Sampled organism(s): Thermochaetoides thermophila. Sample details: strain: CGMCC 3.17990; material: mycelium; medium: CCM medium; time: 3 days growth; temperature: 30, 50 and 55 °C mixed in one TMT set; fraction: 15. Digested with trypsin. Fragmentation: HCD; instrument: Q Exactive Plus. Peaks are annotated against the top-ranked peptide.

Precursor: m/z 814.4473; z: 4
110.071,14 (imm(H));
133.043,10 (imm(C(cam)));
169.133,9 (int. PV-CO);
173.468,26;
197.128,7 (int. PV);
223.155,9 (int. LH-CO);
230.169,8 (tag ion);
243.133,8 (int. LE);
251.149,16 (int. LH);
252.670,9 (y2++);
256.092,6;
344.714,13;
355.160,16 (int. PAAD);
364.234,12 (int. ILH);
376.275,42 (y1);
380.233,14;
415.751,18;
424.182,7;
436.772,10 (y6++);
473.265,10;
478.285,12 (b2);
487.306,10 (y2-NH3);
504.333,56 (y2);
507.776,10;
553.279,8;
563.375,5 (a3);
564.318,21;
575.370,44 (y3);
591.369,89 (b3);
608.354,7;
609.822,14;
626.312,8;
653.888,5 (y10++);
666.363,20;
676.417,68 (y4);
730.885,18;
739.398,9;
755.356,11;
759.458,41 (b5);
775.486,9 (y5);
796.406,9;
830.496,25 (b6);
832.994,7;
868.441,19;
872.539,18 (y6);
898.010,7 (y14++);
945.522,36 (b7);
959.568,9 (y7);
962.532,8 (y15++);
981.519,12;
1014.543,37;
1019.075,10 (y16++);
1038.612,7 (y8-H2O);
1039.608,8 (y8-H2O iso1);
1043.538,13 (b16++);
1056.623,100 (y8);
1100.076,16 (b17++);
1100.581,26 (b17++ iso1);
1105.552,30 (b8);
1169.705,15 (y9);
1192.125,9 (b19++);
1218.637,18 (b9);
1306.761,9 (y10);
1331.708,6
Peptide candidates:
1. [+229.1629]-TFLPAADC[+57.0215]LLEMMILHLPSPVTAQK[+229.1629] (prob. 99%)
PTMs: a TMT 6/10/11-plex tag on the N-terminus, carbamidomethylation on C8 and a TMT 6/10/11-plex tag on K25
Theoretical neutral mass: 3253.7683 Da
Error: -2.5 ppm
Backbone bonds with an ion: 19 of 24
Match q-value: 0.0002
Protein match: Elongation factor 2 (CTHT_0033570, G0S5T7)
Residues: 328-352
Organism: Chaetomium thermophilum
Measured neutral mass: 3253.760 Da